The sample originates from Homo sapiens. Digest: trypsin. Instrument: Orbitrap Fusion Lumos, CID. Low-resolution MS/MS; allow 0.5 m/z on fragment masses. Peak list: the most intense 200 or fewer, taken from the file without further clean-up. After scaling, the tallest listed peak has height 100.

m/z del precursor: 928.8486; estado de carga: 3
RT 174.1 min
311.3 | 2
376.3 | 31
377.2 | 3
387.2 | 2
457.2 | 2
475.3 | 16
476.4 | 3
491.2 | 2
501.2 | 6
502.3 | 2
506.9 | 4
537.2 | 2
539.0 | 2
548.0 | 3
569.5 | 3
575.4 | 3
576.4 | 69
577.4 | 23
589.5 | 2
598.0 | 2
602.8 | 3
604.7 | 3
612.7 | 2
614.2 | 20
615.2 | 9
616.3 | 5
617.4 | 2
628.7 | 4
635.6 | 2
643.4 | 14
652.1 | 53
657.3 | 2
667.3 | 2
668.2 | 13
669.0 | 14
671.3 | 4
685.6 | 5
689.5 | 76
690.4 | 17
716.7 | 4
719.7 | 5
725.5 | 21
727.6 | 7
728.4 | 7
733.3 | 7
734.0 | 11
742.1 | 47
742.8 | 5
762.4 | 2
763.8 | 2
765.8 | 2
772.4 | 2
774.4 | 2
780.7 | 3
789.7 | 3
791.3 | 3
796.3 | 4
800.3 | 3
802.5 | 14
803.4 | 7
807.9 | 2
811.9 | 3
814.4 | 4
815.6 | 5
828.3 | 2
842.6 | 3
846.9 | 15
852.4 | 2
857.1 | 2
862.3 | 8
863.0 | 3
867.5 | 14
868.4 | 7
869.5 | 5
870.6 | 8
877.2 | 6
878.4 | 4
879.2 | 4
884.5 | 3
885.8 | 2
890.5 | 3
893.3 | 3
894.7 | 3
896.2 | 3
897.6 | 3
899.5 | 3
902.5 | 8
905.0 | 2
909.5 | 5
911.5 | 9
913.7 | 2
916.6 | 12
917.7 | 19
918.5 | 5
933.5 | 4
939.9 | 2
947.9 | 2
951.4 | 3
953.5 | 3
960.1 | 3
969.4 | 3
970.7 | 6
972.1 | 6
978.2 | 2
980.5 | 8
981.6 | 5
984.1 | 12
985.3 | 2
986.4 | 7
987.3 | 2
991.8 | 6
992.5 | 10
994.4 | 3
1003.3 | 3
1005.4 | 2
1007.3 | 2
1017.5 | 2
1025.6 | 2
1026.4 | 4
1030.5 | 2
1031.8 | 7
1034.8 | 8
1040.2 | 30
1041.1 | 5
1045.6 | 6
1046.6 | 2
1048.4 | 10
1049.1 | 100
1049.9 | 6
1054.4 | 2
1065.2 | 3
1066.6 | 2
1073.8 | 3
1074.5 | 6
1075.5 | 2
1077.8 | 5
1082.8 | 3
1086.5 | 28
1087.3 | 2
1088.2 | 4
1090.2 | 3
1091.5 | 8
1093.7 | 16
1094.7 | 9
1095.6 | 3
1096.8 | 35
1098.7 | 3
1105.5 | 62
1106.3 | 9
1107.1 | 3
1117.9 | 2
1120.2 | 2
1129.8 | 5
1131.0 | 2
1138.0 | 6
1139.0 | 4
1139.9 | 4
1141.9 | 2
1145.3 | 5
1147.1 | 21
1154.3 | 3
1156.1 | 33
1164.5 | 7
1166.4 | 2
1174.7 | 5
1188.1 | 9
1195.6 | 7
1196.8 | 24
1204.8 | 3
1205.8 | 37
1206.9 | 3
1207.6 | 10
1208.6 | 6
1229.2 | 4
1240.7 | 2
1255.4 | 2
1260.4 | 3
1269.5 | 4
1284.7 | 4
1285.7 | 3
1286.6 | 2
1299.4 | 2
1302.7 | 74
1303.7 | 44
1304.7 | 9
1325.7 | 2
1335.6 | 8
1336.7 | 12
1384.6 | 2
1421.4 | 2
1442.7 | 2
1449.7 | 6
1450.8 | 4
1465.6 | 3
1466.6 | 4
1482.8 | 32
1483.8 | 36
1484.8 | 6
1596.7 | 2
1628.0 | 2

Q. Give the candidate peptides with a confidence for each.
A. LSQERPGVLLNQFPC[Carbamidomethyl]ENLLTVK[TMT6plex]
Certainty: secure
Lower-ranked matches: -

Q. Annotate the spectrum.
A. y1 376.3, y1 13C 377.2, y2 475.3, y2 13C 476.4, y3 576.4, y3 13C 577.4, b5 614.2, b5 13C 615.2, y9^2 652.1, b12^2 668.2, y4 689.5, y4 13C 690.4, y10^2 725.5, b13^2 742.1, y5 802.5, y5 13C 803.4, y12^2 846.9, b8 867.5, b8 13C 868.4, b15^2 870.6, y6 916.6, b9 980.5, b9 13C 981.6, y7 1045.6, y7 13C 1046.6, b18^2 1048.4, y17^2 1086.5, b10 1093.7, b10 13C 1094.7, b19^2 1105.5, b20^2 1156.1, b11 1207.6, b11 13C 1208.6, y9 1302.7, y9 13C 1303.7, b12 1335.6, y21^2 1336.7, b13 1482.8, b13 13C 1483.8

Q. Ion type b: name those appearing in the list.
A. b5, b8, b9, b10, b11, b12, b13, b15, b18, b19 and b20.

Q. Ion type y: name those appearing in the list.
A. y1, y2, y3, y4, y5, y6, y7, y9, y10, y12, y17 and y21.

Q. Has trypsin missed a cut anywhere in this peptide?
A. No, none.